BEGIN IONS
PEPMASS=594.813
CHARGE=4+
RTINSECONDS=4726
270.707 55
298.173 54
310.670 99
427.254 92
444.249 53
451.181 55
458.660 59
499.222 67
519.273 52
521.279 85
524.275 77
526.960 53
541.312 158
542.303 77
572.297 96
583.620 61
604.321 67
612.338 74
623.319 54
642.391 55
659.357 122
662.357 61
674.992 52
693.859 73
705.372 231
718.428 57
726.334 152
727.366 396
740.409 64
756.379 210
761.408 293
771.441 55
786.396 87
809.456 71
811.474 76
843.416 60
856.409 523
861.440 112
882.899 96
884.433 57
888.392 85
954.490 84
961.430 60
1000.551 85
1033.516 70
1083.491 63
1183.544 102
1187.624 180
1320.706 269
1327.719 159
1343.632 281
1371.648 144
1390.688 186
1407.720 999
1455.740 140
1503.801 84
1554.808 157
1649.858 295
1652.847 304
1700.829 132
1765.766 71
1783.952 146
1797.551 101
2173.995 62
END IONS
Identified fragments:
521.279,y4
524.275,b5-NH3
541.312,b5
604.321,y10²⁺
612.338,b6
727.366,b7
856.409,b8
954.490,y8
1033.516,y9-H2O
1320.706,y11
1390.688,y12-NH3
1407.720,y12
1503.801,y13-NH3
1649.858,y14
Suggested sequence: KGQLNADEISLRPAQSFLM(ox)NK 0.90
Modifications: oxidation on M19 | Matched intensity: 39% | From protein: Eukaryotic translation initiation factor 4 gamma 2 (EIF4G2, P78344)

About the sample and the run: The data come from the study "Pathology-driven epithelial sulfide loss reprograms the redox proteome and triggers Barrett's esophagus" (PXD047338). The sample was prepared from Homo sapiens. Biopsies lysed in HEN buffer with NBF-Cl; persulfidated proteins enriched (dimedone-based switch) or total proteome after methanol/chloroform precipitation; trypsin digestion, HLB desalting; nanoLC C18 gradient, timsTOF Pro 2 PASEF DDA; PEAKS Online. Recorded for this sample: material: esophageal biopsy. Digestion of the proteins employed trypsin. Measured on timsTOF Pro 2.